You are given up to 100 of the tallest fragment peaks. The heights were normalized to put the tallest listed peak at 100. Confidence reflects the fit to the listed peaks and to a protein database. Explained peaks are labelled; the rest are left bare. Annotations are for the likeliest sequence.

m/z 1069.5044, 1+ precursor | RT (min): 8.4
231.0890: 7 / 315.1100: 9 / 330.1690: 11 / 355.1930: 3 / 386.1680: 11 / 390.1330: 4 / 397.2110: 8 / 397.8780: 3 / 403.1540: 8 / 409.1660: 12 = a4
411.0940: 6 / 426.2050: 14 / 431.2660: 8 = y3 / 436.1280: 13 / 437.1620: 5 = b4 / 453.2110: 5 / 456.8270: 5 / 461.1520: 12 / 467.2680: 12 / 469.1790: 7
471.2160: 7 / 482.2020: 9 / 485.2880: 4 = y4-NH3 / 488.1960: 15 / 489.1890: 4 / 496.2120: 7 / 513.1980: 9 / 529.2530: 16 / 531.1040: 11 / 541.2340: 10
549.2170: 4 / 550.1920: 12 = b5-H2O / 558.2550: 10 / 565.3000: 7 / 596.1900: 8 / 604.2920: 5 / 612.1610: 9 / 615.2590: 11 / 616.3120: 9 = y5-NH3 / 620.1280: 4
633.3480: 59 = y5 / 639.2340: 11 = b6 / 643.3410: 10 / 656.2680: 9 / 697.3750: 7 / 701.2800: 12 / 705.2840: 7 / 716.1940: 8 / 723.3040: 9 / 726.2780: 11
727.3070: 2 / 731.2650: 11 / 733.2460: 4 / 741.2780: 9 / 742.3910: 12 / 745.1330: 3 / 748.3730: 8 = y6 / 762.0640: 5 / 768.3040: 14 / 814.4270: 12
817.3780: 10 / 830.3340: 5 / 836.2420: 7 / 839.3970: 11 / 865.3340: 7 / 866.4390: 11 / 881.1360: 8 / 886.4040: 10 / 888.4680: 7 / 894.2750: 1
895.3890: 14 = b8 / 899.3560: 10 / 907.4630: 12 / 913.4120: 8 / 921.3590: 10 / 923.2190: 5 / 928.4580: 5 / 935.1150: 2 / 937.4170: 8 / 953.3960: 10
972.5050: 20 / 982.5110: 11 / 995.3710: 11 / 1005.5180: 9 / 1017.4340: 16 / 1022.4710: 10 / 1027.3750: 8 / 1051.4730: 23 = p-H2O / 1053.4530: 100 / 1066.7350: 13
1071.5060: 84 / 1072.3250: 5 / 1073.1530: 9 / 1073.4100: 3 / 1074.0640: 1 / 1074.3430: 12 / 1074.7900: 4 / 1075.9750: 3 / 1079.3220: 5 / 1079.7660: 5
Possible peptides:
* SSFDMAQKR, 0.99
PTMs: none; Formula: C44H72N14O15S; Share of listed intensity explained: 15%; Backbone bonds with an ion: 4 of 8; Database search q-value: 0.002; From protein: Regulator of G-protein signaling 5 (RGS5, O15539); Taxon: Homo sapiens; Precursor neutral mass: 1068.497 Da; Residues the ladder does not order: S1-F3, M5-A6, Q7-K8

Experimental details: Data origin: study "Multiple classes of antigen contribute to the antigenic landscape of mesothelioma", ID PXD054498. Sample organism: Homo sapiens. Sample conditions: material: pleural effusion cells; clinical group: epithelioid malignant pleural mesothelioma; extract: HLA class I peptides (W6/32 immunoprecipitation). The experiment did not involve protease digestion of the sample. Instrument for these spectra: Bruker Daltonics timsTOF series.